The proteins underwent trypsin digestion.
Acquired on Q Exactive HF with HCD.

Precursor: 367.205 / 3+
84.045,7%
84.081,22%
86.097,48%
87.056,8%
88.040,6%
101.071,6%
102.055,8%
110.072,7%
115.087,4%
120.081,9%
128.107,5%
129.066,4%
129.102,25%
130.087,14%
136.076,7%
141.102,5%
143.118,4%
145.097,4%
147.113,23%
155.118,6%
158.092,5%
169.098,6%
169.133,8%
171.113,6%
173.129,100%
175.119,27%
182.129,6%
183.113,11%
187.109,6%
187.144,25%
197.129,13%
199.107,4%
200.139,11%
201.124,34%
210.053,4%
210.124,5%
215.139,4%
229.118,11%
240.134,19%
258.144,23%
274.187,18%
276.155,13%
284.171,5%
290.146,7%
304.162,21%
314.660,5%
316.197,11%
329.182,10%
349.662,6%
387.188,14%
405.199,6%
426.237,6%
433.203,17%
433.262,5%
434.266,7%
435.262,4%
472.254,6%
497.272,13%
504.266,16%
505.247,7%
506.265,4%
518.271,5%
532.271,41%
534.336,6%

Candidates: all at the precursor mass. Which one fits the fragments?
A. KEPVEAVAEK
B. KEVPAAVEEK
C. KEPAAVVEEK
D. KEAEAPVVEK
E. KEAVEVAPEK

KEPAAVVEEK (C). Tally of matched b and y ions: 3 for A, 5 for B, 7 for C, 4 for D and 5 for E.

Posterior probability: 0.99
Ions assigned: 147.113 -> y1 | 276.155 -> y2 | 405.199 -> y3 | 504.266 -> y4 | 258.144 -> b2 | 426.237 -> b4 | 497.272 -> b5 | 129.102 -> y1-H2O | 130.087 -> y1-NH3 | 387.188 -> y3-H2O | 240.134 -> b2-H2O | 169.098 -> b3-H2O 2+ | 84.045 -> imm E-H2O | 84.081 -> imm K-NH3 | 102.055 -> imm E